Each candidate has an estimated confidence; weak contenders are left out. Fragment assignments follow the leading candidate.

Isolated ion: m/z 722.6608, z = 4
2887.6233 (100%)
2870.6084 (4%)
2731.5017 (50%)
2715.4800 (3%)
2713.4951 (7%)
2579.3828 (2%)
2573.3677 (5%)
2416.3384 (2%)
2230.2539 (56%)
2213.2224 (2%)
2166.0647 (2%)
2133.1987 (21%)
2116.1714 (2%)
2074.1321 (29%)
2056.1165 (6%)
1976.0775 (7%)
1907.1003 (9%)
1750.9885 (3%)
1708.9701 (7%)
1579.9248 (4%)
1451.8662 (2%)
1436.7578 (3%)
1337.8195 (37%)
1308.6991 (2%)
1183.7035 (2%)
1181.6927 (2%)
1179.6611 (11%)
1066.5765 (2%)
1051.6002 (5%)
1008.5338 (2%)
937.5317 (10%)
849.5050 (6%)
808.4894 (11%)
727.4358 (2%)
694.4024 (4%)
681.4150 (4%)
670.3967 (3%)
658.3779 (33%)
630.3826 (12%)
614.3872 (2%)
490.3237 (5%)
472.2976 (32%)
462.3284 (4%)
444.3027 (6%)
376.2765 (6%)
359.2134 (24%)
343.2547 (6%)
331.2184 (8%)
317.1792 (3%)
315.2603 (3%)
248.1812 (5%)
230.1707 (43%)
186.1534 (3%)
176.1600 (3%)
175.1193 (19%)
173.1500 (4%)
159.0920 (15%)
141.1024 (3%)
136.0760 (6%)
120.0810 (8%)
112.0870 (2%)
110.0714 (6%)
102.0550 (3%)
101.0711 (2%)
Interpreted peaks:
imm. Q: 101.0711
imm. E: 102.0550
imm. R-NH3: 112.0870
imm. F: 120.0810
imm. W: 159.0920
y1: 175.1193
tag ion: 230.1707
b1: 359.2134
a2: 444.3027
b2: 472.2976
a3: 630.3826
b3: 658.3779
int(PPEK[TMT6plex]): 681.4150
y4: 808.4894
y5: 937.5317
y6: 1066.5765
y7: 1179.6611
y8: 1308.6991
y9: 1436.7578
b8: 1451.8662
b9: 1579.9248
b10: 1708.9701
y11: 1907.1003
y13-NH3: 2116.1714
y13: 2133.1987
y14-NH3: 2213.2224
y14: 2230.2539
y15: 2416.3384
b16: 2713.4951
parent: 2887.6233
Best match: [TMT6plex]-ELWPPEK[TMT6plex]LQEIEEFK[TMT6plex]ER, probability 99%
Modified residues: a TMT 6/10/11-plex tag on the N-terminus, a TMT 6/10/11-plex tag on K7 and a TMT 6/10/11-plex tag on K15
Calculated monoisotopic mass: 2886.6100 Da
Precursor error: +1.4 ppm
Bond coverage: 12 of 16
Protein match: Protein PET100 homolog, mitochondrial (PET100, P0DJ07)
Taxon: Homo sapiens
Stretches of unproven order: P5-E6, K7-L8, F14-E16

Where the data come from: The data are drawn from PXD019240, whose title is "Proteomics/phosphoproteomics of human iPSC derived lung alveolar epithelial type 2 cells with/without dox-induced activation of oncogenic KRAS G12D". Source species: Homo sapiens. The enzyme used for digestion was trypsin. The mass spectrometer used for acquisition was Q Exactive HF-X. Multiply charged fragments may be listed at their singly charged m/z, since the data were charge-deconvoluted.